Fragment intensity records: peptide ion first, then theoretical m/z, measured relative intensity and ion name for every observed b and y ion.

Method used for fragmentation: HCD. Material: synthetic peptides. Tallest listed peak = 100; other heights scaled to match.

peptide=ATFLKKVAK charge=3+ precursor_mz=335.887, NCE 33
```
147.113, 90 (y1);
159.113, 4 (y3²⁺);
173.092, 27 (b2);
218.150, 65 (y2);
287.208, 10 (y5²⁺);
317.218, 69 (y3);
343.750, 22 (y6²⁺);
417.284, 14 (y7²⁺);
445.313, 78 (y4);
467.808, 8 (y8²⁺);
573.408, 100 (y5);
686.492, 65 (y6);
788.503, 6 (b7);
833.561, 4 (y7)
```

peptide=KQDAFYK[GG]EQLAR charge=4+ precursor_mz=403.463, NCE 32
```
175.119, 69 (y1);
246.156, 86 (y2);
257.161, 15 (b2);
359.240, 66 (y3);
372.188, 61 (b3);
429.743, 20 (y6²⁺);
443.225, 78 (b4);
487.299, 51 (y4);
511.275, 27 (y7²⁺);
590.293, 46 (b5);
616.341, 100 (y5);
753.357, 11 (b6);
858.479, 26 (y6)
```

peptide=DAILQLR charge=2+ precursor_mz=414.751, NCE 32
```
175.119, 15 (y1);
187.071, 17 (b2);
265.176, 2 (y4²⁺);
288.203, 46 (y2);
300.155, 7 (b3);
321.719, 1 (y5²⁺);
416.262, 34 (y3);
529.346, 100 (y4);
642.430, 49 (y5);
713.467, 34 (y6)
```

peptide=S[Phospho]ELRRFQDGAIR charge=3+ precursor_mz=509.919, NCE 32
```
175.119, 71 (y1);
266.148, 2 (y5²⁺);
288.203, 7 (y2);
359.240, 4 (y3);
416.262, 100 (y4);
531.289, 40 (y5);
659.347, 16 (y6);
806.416, 13 (y7)
```

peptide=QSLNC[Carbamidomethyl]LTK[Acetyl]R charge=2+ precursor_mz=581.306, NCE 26
```
175.119, 17 (y1);
216.098, 9 (b2);
329.182, 11 (b3);
345.224, 19 (y2);
360.197, 3 (y5²⁺);
417.219, 11 (y6²⁺);
443.225, 6 (b4);
446.272, 72 (y3);
473.761, 4 (y7²⁺);
559.356, 100 (y4);
719.387, 60 (y5);
833.430, 62 (y6);
946.514, 34 (y7);
1033.546, 15 (y8)
```